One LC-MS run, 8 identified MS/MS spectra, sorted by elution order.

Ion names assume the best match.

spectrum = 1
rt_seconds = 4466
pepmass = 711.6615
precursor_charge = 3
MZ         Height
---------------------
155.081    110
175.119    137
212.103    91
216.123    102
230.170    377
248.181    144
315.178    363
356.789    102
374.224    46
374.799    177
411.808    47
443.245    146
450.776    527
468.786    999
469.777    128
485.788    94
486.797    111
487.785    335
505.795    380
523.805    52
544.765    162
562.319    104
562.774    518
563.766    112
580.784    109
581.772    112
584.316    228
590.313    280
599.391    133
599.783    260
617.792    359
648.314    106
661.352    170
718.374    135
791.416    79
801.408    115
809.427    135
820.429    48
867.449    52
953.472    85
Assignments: 175.12 [y1]; 648.31 [y6]; 374.22 [b2]; 315.18 [y3-H2O]; 584.32 [y6-CH4SO]; 809.43 [y9-CH4SO]; 599.78 [y13-H2O++]; 443.25 [b3-H3PO4]; 590.31 [b4-H3PO4]; 661.35 [b5-H3PO4]; 718.37 [b6-H3PO4]; 212.10 [int GPG]; 230.17 [intact tag]
Peptide: (+229.16)-SGS(+79.97)FAGTAQSGPGAPM(+15.99)ATGR, probability 85%
PTMs: a TMT 6/10/11-plex tag on the N-terminus, phosphorylation on S3 and oxidation on M16; Explained intensity: 32%

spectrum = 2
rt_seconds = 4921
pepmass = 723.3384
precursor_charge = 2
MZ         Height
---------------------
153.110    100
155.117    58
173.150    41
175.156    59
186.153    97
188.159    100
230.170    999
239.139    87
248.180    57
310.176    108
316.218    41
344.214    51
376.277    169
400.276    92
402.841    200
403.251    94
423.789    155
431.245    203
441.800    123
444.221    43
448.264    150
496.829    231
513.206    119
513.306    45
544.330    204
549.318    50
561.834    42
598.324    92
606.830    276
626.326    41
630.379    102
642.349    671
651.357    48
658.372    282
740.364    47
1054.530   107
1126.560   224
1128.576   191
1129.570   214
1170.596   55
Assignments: 344.21 [b1]; 431.25 [b2]; 544.33 [b3]; 658.37 [b4]; 444.22 [y4-CH4SO]; 316.22 [a1]; 403.25 [a2]; 630.38 [a4]; 230.17 [intact tag]
Peptide: (+229.16)-NSLNIS(+79.97)M(+15.99)RDA, probability 90%
PTMs: a TMT 6/10/11-plex tag on the N-terminus, phosphorylation on S6 and oxidation on M7; Explained intensity: 33%

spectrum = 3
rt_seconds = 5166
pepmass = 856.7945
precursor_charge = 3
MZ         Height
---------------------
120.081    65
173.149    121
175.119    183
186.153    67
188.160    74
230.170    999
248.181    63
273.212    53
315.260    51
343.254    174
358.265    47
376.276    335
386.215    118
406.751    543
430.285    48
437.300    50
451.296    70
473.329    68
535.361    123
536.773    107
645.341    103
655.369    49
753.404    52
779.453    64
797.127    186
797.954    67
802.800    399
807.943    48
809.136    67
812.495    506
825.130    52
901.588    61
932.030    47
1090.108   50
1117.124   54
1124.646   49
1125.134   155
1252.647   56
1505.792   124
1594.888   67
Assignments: 376.28 [y1]; 343.25 [b1]; 430.29 [b2]; 901.59 [b4]; 451.30 [b4++]; 358.27 [y1-H2O]; 812.50 [y6-H3PO4]; 406.75 [y6-H3PO4++]; 1594.89 [b11-CH4SO]; 315.26 [a1]; 230.17 [intact tag]
Peptide: (+229.16)-LSNK(+229.16)PVGM(+15.99)NQDGPGS(+79.97)RK(+229.16), probability 90%
PTMs: a TMT 6/10/11-plex tag on the N-terminus, a TMT 6/10/11-plex tag on K4, oxidation on M8, phosphorylation on S15 and a TMT 6/10/11-plex tag on K17; Explained intensity: 52%

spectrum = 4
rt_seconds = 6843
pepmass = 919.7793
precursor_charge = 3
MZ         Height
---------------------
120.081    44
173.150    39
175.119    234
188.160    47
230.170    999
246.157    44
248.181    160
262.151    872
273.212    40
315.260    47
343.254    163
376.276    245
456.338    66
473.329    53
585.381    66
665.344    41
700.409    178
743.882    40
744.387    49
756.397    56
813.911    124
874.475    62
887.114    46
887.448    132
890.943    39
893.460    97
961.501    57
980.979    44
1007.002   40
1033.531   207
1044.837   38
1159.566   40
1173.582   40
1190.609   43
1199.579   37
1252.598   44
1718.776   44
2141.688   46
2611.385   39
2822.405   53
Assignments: 175.12 [y1]; 262.15 [y2]; 1033.53 [y10]; 343.25 [b1]; 456.34 [b2]; 585.38 [b3]; 700.41 [b4]; 874.48 [b6]; 961.50 [b7]; 1173.58 [b9]; 665.34 [b10++]; 743.88 [y14-H3PO4++]; 756.40 [b12-H3PO4++]; 813.91 [b13-H3PO4++]; 315.26 [a1]; 887.11 [prec-H3PO4+++]; 230.17 [intact tag]; 744.39 [y14-H3PO4++ 13C]; 887.45 [prec-H3PO4+++ 13C]
Peptide: (+229.16)-LLEDSSSPDRLS(+79.97)DATVNTVADSR, probability 99%
PTMs: a TMT 6/10/11-plex tag on the N-terminus and phosphorylation on S12; Explained intensity: 73%

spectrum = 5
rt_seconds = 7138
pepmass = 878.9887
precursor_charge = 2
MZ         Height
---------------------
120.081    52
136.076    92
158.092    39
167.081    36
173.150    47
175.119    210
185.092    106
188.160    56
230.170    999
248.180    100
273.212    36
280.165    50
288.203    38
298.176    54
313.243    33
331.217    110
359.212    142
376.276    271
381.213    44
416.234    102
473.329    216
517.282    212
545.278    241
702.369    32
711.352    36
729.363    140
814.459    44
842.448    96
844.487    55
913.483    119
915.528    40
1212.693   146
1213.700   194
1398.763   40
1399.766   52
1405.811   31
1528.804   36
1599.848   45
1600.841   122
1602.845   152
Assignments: 175.12 [y1]; 844.49 [y8]; 915.53 [y9]; 1212.69 [y12]; 1398.76 [y14]; 359.21 [b1]; 416.23 [b2]; 545.28 [b3]; 729.36 [b5]; 842.45 [b6]; 913.48 [b7]; 158.09 [y1-NH3]; 711.35 [b5-H2O]; 331.22 [a1]; 517.28 [a3]; 280.17 [int PSI-H2O]; 298.18 [int PSI]; 230.17 [intact tag]; 1213.70 [y12 13C]; 1399.77 [y14 13C]
Peptide: (+229.16)-EGEPSIAPSLTLTGR, probability 99%
PTMs: a TMT 6/10/11-plex tag on the N-terminus; Explained intensity: 66%

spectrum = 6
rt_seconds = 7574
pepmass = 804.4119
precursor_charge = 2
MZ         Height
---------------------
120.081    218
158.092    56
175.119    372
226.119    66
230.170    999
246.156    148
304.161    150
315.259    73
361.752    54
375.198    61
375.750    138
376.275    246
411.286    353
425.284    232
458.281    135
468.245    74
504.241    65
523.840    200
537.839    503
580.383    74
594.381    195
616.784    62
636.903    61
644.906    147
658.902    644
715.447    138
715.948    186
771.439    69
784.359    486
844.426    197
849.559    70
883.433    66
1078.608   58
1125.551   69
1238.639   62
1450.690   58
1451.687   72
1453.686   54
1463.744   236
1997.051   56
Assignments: 175.12 [y1]; 246.16 [y2]; 375.20 [y3]; 504.24 [y4]; 458.28 [b2]; 844.43 [b6]; 158.09 [y1-NH3]; 315.26 [a1]; 120.08 [Imm-F]; 230.17 [intact tag]
Peptide: (+229.16)-IDEAGELFEEAR, probability 99%
PTMs: a TMT 6/10/11-plex tag on the N-terminus; Explained intensity: 32%

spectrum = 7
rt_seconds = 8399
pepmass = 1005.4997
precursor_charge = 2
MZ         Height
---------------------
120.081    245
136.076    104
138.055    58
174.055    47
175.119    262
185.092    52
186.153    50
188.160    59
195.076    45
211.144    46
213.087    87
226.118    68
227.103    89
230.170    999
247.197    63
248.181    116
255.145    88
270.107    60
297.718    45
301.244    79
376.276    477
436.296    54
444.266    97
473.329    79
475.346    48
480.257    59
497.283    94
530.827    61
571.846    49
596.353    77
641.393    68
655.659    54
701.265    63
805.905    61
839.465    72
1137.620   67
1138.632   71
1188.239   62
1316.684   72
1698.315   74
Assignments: 175.12 [y1]; 497.28 [y5]; 596.35 [y6]; 1137.62 [y11]; 444.27 [b2]; 255.15 [y2-NH3]; 480.26 [y5-NH3]; 301.24 [a1]; 226.12 [int PGA]; 120.08 [Imm-F]; 230.17 [intact tag]; 1138.63 [y11 13C]
Peptide: (+229.16)-VDS(+79.97)FDVEALEVPGAPR, probability 90%
PTMs: a TMT 6/10/11-plex tag on the N-terminus and phosphorylation on S3; Explained intensity: 50%

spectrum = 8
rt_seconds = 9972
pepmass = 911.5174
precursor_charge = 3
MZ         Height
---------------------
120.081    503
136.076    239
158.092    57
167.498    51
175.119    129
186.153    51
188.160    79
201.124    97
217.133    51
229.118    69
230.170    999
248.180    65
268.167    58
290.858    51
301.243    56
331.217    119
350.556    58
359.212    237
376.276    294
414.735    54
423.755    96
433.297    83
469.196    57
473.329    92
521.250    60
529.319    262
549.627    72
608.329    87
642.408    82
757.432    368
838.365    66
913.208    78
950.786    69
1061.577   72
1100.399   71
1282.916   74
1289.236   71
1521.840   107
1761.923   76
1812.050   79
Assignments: 376.28 [y1]; 433.30 [y2]; 423.76 [y6++]; 1521.84 [y13]; 359.21 [b1]; 529.32 [b3]; 642.41 [b4]; 757.43 [b5]; 331.22 [a1]; 201.12 [int ID-CO]; 229.12 [int ID]; 120.08 [Imm-F]; 230.17 [intact tag]
Peptide: (+229.16)-ELGIDIVIEGTGVFVDREGAGK(+229.16), probability 90%
PTMs: a TMT 6/10/11-plex tag on the N-terminus and a TMT 6/10/11-plex tag on K22; Explained intensity: 62%

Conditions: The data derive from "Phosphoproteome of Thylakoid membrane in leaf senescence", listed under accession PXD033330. Material from Arabidopsis thaliana was analysed. Experimental condition: material: leaf thylakoid membrane; extract: phosphopeptides (Fe3+-NTA IMAC enrichment); fraction: 03. The protein sample was treated with trypsin for digestion. Spectra were acquired on Q Exactive.